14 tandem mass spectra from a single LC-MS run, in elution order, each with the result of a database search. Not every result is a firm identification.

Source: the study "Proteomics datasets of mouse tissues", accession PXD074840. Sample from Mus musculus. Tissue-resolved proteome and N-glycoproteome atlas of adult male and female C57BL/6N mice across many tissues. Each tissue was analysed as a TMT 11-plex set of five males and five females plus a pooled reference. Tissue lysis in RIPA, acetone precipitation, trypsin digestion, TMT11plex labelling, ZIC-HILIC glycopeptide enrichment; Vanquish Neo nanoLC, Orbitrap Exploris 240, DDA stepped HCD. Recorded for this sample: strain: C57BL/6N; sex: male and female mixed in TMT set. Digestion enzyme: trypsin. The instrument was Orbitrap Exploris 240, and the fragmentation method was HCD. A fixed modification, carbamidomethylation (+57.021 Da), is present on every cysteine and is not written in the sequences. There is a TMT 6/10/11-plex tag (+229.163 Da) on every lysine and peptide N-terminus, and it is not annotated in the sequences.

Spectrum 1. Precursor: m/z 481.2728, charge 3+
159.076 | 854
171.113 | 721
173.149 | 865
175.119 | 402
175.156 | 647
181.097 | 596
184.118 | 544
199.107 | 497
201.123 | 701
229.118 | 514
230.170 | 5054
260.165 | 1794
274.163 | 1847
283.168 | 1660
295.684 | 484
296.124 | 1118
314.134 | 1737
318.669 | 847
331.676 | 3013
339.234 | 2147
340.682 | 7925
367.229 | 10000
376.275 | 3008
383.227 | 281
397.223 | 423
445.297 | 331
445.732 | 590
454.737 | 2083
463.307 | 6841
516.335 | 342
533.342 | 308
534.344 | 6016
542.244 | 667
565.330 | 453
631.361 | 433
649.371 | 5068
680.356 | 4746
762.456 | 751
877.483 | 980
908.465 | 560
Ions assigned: 159.076: internal-AS; 171.113: internal-PT-CO; 181.097: internal-PT-H2O; 184.118: b1^2+; 199.107: internal-PT; 201.123: internal-DL-CO; 229.118: internal-DL; 230.170: whole tag; 274.163: b3-H2O^2+; 283.168: b3^2+; 296.124: internal-PTD-H2O; 314.134: internal-PTD; 331.676: b4-H2O^2+; 339.234: a1; 340.682: b4^2+; 367.229: b1; 376.275: y1; 397.223: b5^2+; 445.297: y2-H2O; 445.732: b6-H2O^2+; 454.737: b6^2+; 463.307: y2; 516.335: y3-H2O; 534.344: y3; 542.244: internal-PTDLD; 565.330: b3; 631.361: y4-H2O; 649.371: y4; 680.356: b4; 762.456: y5; 877.483: y6; 908.465: b6
Candidate: HPTDLDASK
Assignment confidence: 0.99
Mods: only the fixed ones | Protein: Creatine kinase S-type, mitochondrial (Ckmt2, Q6P8J7) | Taxon: Mus musculus | Stretches of unproven order: P2-T3

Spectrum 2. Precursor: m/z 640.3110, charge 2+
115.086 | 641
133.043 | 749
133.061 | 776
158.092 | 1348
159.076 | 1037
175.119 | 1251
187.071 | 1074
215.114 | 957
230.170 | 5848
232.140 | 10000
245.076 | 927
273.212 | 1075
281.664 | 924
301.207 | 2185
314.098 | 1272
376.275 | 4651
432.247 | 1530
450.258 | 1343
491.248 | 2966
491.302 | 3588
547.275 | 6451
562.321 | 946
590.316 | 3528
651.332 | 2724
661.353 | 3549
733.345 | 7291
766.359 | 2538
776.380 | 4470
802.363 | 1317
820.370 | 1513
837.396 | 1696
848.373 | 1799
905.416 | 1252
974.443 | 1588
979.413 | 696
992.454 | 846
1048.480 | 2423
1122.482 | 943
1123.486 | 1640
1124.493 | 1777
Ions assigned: 158.092: y1-NH3; 175.119: y1; 215.114: y2-NH3; 230.170: whole tag; 232.140: y2; 547.275: b3; 733.345: b5; 1048.480: b8
Candidate: MEGGEVTDGR
Assignment confidence: 0.45
Not ruled out: MEGGEVTGDR 0.20; MAASM(ox)FYGR at M+1 0.05

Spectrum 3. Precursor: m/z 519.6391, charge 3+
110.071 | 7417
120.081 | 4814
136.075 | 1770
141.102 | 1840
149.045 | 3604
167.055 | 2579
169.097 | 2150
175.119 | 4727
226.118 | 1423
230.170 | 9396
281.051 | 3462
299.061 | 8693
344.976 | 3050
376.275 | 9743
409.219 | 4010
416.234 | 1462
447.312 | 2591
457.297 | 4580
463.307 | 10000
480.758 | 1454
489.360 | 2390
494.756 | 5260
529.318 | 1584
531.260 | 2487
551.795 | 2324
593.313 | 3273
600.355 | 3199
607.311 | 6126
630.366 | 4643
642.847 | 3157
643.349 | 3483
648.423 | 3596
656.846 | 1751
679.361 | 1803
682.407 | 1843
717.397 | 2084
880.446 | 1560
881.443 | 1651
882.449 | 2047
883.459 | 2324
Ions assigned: 230.170: whole tag; 376.275: y1; 457.297: b3; 489.360: y2; 682.407: b5
Candidate: LGGPQEEQIK
Assignment confidence: 0.90
Mods: only the fixed ones | Protein: Transaldolase (Taldo1, Q93092) | Taxon: Mus musculus | Stretches of unproven order: L1-G3, P4-Q5, E6-Q8

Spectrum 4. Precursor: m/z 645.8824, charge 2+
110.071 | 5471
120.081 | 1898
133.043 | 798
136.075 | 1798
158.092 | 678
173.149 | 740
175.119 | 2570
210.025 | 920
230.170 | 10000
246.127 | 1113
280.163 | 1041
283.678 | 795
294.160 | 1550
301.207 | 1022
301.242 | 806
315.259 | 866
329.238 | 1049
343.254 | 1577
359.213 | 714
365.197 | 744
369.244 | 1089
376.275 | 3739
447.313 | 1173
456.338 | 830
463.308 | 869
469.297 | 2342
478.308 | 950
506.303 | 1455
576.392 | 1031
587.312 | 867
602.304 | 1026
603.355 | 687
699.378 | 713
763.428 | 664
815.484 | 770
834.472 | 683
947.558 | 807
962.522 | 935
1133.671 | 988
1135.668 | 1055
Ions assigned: 158.092: y1-NH3; 175.119: y1; 230.170: whole tag; 301.242: a1; 329.238: b1; 815.484: b6; 962.522: y9
Candidate: VSTLANTLSR
Assignment confidence: 0.90
Mods: only the fixed ones | Protein: Perilipin-1 (Plin1, Q8CGN5) | Taxon: Mus musculus | Stretches of unproven order: S2-N6, T7-S9

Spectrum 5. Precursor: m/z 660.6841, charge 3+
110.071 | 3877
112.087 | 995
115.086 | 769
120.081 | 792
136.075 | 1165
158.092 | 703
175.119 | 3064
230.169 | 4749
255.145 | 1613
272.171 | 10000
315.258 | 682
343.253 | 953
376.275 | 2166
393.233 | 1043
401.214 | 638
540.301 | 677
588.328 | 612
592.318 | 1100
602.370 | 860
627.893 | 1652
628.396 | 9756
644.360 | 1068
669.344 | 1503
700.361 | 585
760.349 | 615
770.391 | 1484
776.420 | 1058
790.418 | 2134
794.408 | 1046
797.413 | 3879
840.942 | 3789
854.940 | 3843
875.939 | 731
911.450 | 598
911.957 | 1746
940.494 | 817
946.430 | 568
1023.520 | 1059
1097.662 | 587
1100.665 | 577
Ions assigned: 112.087: imm(R-NH3); 120.081: imm(F); 136.075: imm(Y); 158.092: y1-NH3; 175.119: y1; 230.169: whole tag; 255.145: y2-NH3; 272.171: y2; 393.233: b1; 401.214: y3; 540.301: b2; 592.318: b8^2+; 669.344: b3; 700.361: y6; 770.391: b4; 790.418: b12^2+; 794.408: y14^2+; 797.413: y7; 854.940: b13^2+; 940.494: b6; 1023.520: y9-NH3
Candidate: YFETAVSRPGLEEPR
Assignment confidence: 0.99
Mods: only the fixed ones | Protein: H-2 class I histocompatibility antigen, D-B alpha chain (H2-D1, P01899) | Taxon: Mus musculus | Stretches of unproven order: A5-V6, S7-R8, G10-E12

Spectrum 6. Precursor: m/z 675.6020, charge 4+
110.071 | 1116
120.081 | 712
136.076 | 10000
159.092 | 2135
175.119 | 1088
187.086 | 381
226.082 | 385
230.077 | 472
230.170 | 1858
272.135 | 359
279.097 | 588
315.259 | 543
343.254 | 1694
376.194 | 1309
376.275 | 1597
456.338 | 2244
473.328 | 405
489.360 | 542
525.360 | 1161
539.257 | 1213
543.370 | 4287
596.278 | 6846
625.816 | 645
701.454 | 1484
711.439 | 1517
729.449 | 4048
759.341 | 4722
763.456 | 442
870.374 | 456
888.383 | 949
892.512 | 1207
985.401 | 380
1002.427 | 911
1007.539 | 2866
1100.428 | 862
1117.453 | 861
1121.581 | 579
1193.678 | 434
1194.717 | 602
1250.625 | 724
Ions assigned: 110.071: imm(H); 120.081: imm(F); 230.170: whole tag; 376.275: y1; 489.360: y2
Candidate: HEQGSIEMFEHLVNSNELK
Assignment confidence: 0.60

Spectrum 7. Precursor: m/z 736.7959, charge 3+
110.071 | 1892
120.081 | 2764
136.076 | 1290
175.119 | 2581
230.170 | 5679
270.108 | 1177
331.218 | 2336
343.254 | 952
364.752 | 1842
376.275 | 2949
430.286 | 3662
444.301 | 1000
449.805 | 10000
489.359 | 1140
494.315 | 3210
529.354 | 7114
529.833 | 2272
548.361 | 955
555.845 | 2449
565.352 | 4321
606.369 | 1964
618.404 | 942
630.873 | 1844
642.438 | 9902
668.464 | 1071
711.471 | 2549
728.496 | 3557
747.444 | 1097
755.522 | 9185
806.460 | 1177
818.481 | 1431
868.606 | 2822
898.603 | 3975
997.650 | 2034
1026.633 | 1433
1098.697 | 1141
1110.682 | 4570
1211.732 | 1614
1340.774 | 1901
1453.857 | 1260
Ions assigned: 175.119: y1; 230.170: whole tag; 270.108: internal-PDG; 331.218: b1; 364.752: y4^2+; 430.286: b2; 449.805: y6^2+; 529.354: b3; 555.845: y8^2+; 606.369: y9^2+; 642.438: b4; 711.471: y4-NH3; 728.496: y4; 755.522: b5; 868.606: b6; 898.603: y6; 997.650: b7; 1098.697: b8; 1110.682: y8; 1211.732: y9; 1340.774: y10; 1453.857: y11
Candidate: TVVILIETPDGIPVKR
Assignment confidence: 0.99
Mods: only the fixed ones | Protein: Complement C3 (C3, P01027) | Taxon: Mus musculus | Stretches of unproven order: P9-D10, G11-I12, P13-K15

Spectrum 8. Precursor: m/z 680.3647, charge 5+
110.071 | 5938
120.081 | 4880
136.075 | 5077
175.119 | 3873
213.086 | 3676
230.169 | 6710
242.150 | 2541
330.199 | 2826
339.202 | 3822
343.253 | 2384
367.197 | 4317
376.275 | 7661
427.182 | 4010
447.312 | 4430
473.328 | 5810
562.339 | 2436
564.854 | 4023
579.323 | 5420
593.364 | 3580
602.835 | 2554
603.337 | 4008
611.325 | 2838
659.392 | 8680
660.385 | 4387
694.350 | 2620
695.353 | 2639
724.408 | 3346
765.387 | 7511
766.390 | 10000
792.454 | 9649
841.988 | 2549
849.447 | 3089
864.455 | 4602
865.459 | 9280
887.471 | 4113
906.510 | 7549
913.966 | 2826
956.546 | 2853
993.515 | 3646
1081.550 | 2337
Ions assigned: 230.169: whole tag; 330.199: y4^2+; 343.253: b1; 376.275: y1; 427.182: internal-PDVD; 447.312: y2; 562.339: y3; 564.854: b6^2+; 593.364: b7^2+; 659.392: y4; 792.454: b11^2+; 841.988: b12^2+; 906.510: b13^2+
Candidate: LEGELKGPSVDVEVPDVDLECPDAK
Assignment confidence: 0.90
Mods: only the fixed ones | Protein: AHNAK nucleoprotein (Ahnak, E9Q616) | Taxon: Mus musculus | Stretches of unproven order: E2-K6, P8-D11, V14-C21

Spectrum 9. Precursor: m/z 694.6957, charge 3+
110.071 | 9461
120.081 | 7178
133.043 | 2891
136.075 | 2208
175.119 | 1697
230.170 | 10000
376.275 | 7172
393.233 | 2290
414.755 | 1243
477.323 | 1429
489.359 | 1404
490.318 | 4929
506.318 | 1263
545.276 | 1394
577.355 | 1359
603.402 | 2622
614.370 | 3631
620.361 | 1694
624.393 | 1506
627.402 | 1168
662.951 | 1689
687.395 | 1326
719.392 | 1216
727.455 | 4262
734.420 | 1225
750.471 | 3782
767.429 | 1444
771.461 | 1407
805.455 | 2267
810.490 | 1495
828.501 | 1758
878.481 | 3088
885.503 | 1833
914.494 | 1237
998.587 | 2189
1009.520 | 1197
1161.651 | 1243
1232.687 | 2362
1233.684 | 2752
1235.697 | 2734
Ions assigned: 110.071: imm(H); 120.081: imm(F); 136.075: imm(Y); 175.119: y1; 230.170: whole tag; 577.355: b3; 734.420: y6; 805.455: y7; 878.481: b6; 1009.520: b7
Candidate: FTVSVDMMHAVSYPLR
Assignment confidence: 0.90
Mods: only the fixed ones | Protein: Alpha-2-antiplasmin (Serpinf2, Q61247) | Taxon: Mus musculus | Stretches of unproven order: F1-V3, S4-D6, M8-H9, V11-L15

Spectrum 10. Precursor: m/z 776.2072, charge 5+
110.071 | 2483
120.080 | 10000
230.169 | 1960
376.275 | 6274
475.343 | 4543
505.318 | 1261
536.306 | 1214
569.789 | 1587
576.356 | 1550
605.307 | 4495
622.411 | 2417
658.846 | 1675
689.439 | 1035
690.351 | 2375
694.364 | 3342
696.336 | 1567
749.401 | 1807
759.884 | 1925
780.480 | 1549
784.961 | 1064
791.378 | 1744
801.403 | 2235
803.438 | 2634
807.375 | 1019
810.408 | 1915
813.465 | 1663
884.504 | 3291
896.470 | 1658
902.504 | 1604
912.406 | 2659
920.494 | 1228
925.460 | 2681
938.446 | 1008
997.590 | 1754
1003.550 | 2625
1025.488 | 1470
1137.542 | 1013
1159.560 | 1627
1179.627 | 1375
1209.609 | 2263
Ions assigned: 110.071: imm(H); 120.080: imm(F); 230.169: whole tag; 376.275: y1; 475.343: y2; 622.411: y3; 658.846: b10^2+; 694.364: b11^2+; 759.884: b12^2+; 780.480: y5; 801.403: b13-H2O^2+; 810.408: b13^2+; 920.494: y12^2+; 925.460: b15-H2O^2+; 1179.627: b9
Candidate: LAFGESLMTHAMTFTAVSEKDNQEGTFVK
Assignment confidence: 0.90
Mods: only the fixed ones | Protein: Bleomycin hydrolase (Blmh, Q8R016) | Taxon: Mus musculus | Stretches of unproven order: L1-T9, F14-V17, S18-E24, G25-T26
Likely interfering peptide: LQNLDALTNLTVLSVQSNR (3+), giving 690.351: y6; 803.438: y7; 813.465: b5; 884.504: b6; 902.504: y8; 997.590: b7; 1003.550: y9

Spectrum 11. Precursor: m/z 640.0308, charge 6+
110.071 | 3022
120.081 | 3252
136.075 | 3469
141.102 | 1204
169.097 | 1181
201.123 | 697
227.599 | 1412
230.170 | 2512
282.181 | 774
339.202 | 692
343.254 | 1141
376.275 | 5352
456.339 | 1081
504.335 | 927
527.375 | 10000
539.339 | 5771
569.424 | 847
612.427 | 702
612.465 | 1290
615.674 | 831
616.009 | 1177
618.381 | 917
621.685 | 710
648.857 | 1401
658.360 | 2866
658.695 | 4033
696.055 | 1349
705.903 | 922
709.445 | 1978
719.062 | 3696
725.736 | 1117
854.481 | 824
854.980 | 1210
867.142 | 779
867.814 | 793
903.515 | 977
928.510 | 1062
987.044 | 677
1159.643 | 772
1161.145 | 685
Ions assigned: 110.071: imm(H); 120.081: imm(F); 136.075: imm(Y); 141.102: internal-PA-CO; 169.097: internal-PA; 201.123: internal-LS; 230.170: whole tag; 282.181: internal-PAL; 339.202: internal-PALG; 343.254: b1; 376.275: y1; 539.339: y2; 615.674: b14^3+; 616.009: b14^3+ isotope; 618.381: b3; 648.857: b8^2+; 658.360: b15^3+; 658.695: b15^3+ isotope; 696.055: b16^3+; 709.445: y4; 854.481: b13^2+; 854.980: b13^2+ isotope; 987.044: b15^2+; 1159.643: b7
Candidate: IFQWQNIHLAGGLHQLSFPLSVEPALGIYK
Assignment confidence: 0.90
Mods: only the fixed ones | Stretches of unproven order: F2-Q3, W4-I7, L9-L13, S17-L26, G27-I28

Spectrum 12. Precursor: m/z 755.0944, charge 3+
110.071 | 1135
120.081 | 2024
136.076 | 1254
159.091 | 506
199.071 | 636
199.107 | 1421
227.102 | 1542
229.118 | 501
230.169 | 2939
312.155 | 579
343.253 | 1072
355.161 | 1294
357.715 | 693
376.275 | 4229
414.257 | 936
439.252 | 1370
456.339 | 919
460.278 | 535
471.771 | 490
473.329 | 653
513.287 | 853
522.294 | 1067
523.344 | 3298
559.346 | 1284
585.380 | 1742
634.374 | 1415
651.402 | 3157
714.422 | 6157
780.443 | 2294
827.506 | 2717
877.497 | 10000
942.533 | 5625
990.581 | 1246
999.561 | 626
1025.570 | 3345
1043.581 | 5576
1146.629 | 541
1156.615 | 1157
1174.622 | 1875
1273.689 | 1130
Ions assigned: 120.081: imm(F); 199.107: internal-PE-CO; 227.102: internal-PE; 229.118: internal-ID; 230.169: whole tag; 343.253: b1; 355.161: internal-PEQ; 376.275: y1; 439.252: y5^2+; 456.339: b2; 523.344: y2; 585.380: b3; 634.374: y3-NH3; 651.402: y3; 714.422: b4; 780.443: y4; 827.506: b5; 877.497: y5; 942.533: b6; 990.581: y6; 1025.570: b7-H2O; 1043.581: b7; 1146.629: a8; 1156.615: b8-H2O; 1174.622: b8; 1273.689: b9
Candidate: ILEEIDTMVLPEQFK
Assignment confidence: 0.99
Mods: only the fixed ones | Protein: BAG family molecular chaperone regulator 1 (Bag1, Q60739) | Taxon: Mus musculus | Stretches of unproven order: none

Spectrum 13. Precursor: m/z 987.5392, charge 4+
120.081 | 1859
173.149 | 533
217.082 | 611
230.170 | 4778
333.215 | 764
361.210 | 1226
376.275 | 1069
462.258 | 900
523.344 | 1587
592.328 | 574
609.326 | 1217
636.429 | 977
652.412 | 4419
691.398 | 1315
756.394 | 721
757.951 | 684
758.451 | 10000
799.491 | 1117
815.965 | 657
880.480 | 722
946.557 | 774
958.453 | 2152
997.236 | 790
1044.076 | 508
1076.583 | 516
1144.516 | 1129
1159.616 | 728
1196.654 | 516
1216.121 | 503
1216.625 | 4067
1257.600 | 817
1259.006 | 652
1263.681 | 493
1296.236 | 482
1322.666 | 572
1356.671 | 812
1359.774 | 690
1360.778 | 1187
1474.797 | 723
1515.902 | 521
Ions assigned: 120.081: imm(F); 230.170: whole tag; 333.215: a1; 361.210: b1; 376.275: y1; 462.258: b2; 523.344: y2; 609.326: b3; 636.429: y3; 652.412: y6^2+; 756.394: b4; 758.451: y8^2+; 799.491: y4; 815.965: y9^2+; 880.480: y10^2+; 946.557: y5; 958.453: b6; 997.236: y19^3+; 1044.076: y13^2+; 1144.516: b8; 1216.625: b17^2+; 1257.600: b9; 1296.236: y15^2+; 1322.666: b19^2+; 1356.671: b10; 1515.902: y8
Candidate: MTFFSDGELVFKDIVEDPDKFYIFK
Assignment confidence: 0.99
Mods: only the fixed ones | Protein: Sarcalumenin (Srl, Q7TQ48) | Taxon: Mus musculus | Stretches of unproven order: S5-D6, G7-E8, F11-K12, D13-V15, P18-D19

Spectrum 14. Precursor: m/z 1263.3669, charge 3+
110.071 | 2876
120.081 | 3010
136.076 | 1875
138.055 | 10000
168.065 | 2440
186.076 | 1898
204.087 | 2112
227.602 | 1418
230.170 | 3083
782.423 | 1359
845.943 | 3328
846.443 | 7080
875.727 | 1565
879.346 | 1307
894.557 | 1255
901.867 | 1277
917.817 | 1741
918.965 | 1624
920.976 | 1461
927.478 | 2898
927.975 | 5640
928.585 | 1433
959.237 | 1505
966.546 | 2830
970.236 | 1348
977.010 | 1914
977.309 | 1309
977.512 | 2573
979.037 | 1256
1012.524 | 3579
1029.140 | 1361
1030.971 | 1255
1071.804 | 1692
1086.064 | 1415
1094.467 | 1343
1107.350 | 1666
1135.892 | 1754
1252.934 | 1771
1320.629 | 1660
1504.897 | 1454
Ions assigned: 120.081: imm(F); 136.076: imm(Y); 230.170: whole tag; 845.943: b10^2+; 918.965: b11-NH3^2+; 927.478: b11^2+; 927.975: b11^2+ isotope; 966.546: y6; 977.010: b12^2+; 977.512: b12^2+ isotope; 1012.524: b13^2+; 1086.064: b14^2+; 1504.897: y12
Candidate: NKDQEVNFQEYVAFLGALALIYNEALK
Assignment confidence: 0.90
Mods: only the fixed ones | Protein: Protein S100-A6 (S100a6, P14069) | Taxon: Mus musculus | Stretches of unproven order: N1-E10, G16-I21, Y22-K27